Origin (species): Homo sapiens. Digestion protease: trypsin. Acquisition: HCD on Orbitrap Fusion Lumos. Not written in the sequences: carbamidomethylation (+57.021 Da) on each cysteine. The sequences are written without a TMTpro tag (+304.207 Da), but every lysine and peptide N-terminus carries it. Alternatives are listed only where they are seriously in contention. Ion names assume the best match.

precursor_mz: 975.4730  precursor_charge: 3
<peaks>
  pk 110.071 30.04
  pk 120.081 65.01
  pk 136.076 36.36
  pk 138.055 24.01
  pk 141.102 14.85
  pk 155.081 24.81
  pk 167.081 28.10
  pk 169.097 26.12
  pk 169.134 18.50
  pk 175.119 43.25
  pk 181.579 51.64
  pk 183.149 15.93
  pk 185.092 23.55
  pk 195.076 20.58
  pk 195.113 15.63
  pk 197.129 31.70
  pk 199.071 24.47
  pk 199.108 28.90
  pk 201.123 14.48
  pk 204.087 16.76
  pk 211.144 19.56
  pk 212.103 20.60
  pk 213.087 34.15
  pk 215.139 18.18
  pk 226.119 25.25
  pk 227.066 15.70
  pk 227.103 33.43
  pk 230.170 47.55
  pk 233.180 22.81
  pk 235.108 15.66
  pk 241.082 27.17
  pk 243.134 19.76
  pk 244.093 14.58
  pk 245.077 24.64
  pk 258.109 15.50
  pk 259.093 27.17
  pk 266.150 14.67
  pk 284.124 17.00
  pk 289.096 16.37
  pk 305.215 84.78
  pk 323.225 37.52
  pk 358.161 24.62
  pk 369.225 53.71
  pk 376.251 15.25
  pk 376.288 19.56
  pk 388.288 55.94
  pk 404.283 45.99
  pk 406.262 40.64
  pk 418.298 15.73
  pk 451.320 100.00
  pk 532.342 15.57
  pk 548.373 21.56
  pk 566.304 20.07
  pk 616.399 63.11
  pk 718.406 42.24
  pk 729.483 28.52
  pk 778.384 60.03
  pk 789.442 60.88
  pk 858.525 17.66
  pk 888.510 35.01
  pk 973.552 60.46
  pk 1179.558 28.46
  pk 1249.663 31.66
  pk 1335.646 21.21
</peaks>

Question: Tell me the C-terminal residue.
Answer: Arginine [R].

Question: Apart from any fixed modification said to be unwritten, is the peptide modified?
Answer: Yes. Modification list: phosphorylation on S19.

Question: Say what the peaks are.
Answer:
y1	175.119
y3	369.225
b1	406.262
b3	616.399
b4	729.483
b5	858.525
b6	973.552
b8	1249.663
y5-H3PO4	566.304
y7-H3PO4	778.384
y10-H3PO4	1179.558
y12-H3PO4	1335.646
int LED	358.161
immonium F	120.081
tag ion	305.215

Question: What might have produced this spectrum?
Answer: TPILEDFELEGVCQLPDQS[Phospho]PPR (secure, 99%)

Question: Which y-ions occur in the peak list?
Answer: y1 and y3.